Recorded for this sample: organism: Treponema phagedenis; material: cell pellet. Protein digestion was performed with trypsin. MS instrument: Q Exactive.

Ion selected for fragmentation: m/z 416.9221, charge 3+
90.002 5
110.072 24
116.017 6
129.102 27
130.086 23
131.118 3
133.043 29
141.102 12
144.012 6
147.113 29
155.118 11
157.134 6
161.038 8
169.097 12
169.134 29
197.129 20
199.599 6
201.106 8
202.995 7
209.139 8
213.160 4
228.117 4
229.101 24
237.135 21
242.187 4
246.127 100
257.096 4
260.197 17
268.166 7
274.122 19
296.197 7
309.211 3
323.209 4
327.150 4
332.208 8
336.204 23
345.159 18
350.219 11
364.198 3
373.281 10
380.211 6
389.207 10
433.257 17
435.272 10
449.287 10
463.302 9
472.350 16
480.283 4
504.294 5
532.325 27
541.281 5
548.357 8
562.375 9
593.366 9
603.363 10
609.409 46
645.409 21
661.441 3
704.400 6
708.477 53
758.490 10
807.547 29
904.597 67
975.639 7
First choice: C[+57.0215]LAPVVHVILK
Est. probability: 50%
Close rivals: C[+57.0215]LAPVVHVLLK, 50%
Mass alone cannot separate the I and L versions.
Neutral mass: 1247.744 Da
Annotated peaks, taking the likeliest candidate: 110.072 imm(H), 129.102 y1-H2O, 130.086 y1-NH3, 133.043 a1, 141.102 int. AP-CO, 147.113 y1, 169.097 int. AP, 169.134 int. PV-CO, 197.129 int. PV, 209.139 int. VH-CO, 213.160 int. VI, 237.135 int. VH, 242.187 y2-H2O, 246.127 a2, 260.197 y2, 268.166 int. APV, 274.122 b2, 296.197 int. PVV, 327.150 b3-H2O, 336.204 int. VVH, 345.159 b3, 350.219 int. HVI, 373.281 y3, 389.207 b7++, 433.257 int. PVVH, 435.272 int. VVHV, 449.287 int. VHVI, 463.302 int. HVIL, 472.350 y4, 532.325 int. PVVHV, 541.281 b5, 609.409 y5, 645.409 int. PVVHVI, 708.477 y6, 807.547 y7, 904.597 y8, 975.639 y9